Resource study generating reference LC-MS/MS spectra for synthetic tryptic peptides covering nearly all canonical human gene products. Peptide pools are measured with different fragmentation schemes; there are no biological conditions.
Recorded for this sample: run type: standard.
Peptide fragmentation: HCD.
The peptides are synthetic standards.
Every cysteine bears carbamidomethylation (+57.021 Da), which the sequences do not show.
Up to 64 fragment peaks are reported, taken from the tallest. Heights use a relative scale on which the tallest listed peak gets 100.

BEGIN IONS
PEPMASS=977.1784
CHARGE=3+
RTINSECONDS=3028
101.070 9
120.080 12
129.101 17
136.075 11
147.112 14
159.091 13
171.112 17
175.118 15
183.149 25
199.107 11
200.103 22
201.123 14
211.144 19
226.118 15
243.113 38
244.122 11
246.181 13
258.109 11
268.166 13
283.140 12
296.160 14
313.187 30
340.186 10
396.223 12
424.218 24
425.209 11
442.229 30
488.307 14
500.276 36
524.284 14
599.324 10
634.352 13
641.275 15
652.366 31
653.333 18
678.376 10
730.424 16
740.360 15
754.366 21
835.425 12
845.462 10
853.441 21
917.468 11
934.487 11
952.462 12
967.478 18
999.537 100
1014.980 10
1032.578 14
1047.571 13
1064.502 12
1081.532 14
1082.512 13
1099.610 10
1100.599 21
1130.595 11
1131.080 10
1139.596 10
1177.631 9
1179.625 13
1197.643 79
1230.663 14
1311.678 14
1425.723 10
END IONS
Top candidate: QALEPLPQGIQESLNNPTPGDLEEIVK (confident, 99%)
Precursor error: +1.8 ppm
Intensity explained: 70%
Cleavages seen: 16 of 26
Stretches of unproven order: Q1-A2, P5-L6, P7-G9, Q11-L14, P19-G20, L22-E23, E24-I25
Fragment matches: a1 at 101.070; y1-H2O at 129.101; y1 at 147.112; int GI at 171.112; int PL-CO at 183.149; int PT at 199.107; b2 at 200.103; int SL at 201.123; int PL at 211.144; int PQ at 226.118; y2 at 246.181; int QE at 258.109; int PQG at 283.140; b3-NH3 at 296.160; b3 at 313.187; int LEP at 340.186; int LPQG at 396.223; b4-H2O at 424.218; b4-NH3 at 425.209; b4 at 442.229; y4 at 488.307; y9++ at 500.276; int PQGIQ at 524.284; y11++ at 599.324; b6-H2O at 634.352; int PGDLEE at 641.275; b6 at 652.366; y6 at 730.424; y7 at 845.462; b9-NH3 at 917.468; b9 at 934.487; y9 at 999.537; b10 at 1047.571; y10 at 1100.599; y21-H2O++ at 1130.595; y21-NH3++ at 1131.080; y21++ at 1139.596; y11-H2O at 1179.625; y11 at 1197.643; y12 at 1311.678; y13 at 1425.723